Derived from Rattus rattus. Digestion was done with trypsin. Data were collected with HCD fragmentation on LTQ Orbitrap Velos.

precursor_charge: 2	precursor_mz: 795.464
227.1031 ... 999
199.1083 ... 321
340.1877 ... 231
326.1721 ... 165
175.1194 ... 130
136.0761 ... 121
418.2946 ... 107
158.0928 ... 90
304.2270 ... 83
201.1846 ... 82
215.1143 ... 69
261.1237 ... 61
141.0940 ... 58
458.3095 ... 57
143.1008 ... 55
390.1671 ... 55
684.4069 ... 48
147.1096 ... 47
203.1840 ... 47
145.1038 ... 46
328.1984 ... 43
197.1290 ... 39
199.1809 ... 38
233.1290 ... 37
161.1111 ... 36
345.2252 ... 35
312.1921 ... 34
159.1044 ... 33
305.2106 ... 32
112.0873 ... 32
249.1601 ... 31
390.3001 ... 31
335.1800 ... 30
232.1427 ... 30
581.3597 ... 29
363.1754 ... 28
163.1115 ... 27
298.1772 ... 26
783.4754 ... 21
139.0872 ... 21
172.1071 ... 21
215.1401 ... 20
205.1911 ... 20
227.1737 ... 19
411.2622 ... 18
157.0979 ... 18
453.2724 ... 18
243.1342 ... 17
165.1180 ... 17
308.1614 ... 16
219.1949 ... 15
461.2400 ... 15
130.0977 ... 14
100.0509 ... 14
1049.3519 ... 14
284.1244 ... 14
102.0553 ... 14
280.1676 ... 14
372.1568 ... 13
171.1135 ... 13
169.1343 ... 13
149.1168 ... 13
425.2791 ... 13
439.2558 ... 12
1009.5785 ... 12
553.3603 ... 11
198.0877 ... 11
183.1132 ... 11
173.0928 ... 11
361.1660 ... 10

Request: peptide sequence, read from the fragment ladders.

For the precursor at m/z 795.464 in charge state 2+, the neutral mass is 1588.913 Da.

y series | from C-terminus | start H2O + H+ (19.018):
y1 175.1194: +156.1016 = R
y2 232.1427: +57.0233 = G
y3 345.2252: +113.0825 = L/I
y4 458.3095: +113.0843 = L/I
y6 684.4069: +226.0974 = a mass that would fit E + P
y7 783.4754: +99.0685 = V
y9 1009.5785: +226.1031 = a mass that would fit E + P
Step from the final y ion to the whole peptide (MH+): 580.34 = a mass that would fit L/I + Y, after taking off the terminal +304.21

With a proton (1.007) as the starting point, the b ladder from the N-terminus reads:
b1 418.2946: +417.2873 = L/I with the terminal +304.21
b2 581.3597: +163.0651 = Y

Sequence with mass gaps: (+304.21)-LY<226.1031>V<226.0974>LLGR. Leu and Ile weigh the same, so both are written L.

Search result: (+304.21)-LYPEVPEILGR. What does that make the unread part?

226.1031 Da is PE, whose residues add up to 226.095.
226.0974 Da is PE, whose residues add up to 226.095.
Total: 1588.913 Da calculated, 1588.913 Da from the precursor.

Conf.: 0.99
Peaks accounted for: 175.1194 (y(1)) | 232.1427 (y(2)) | 345.2252 (y(3)) | 458.3095 (y(4)) | 684.4069 (y(6)) | 783.4754 (y(7)) | 1009.5785 (y(9)) | 418.2946 (b(1)) | 581.3597 (b(2)) | 158.0928 (y(1)-NH3) | 215.1143 (y(2)-NH3) | 328.1984 (y(3)-NH3) | 390.3001 (a(1)) | 553.3603 (a(2)) | 308.1614 (int(PEV-H2O)) | 326.1721 (int(PEV)) | 340.1877 (int(PEI)) | 372.1568 (int(YPE-H2O)) | 390.1671 (int(YPE)) | 439.2558 (int(VPEI)) | 453.2724 (int(PEIL)) | 102.0553 (imm E) | 112.0873 (imm R-NH3) | 136.0761 (imm Y) | 305.2106 (cleaved tag)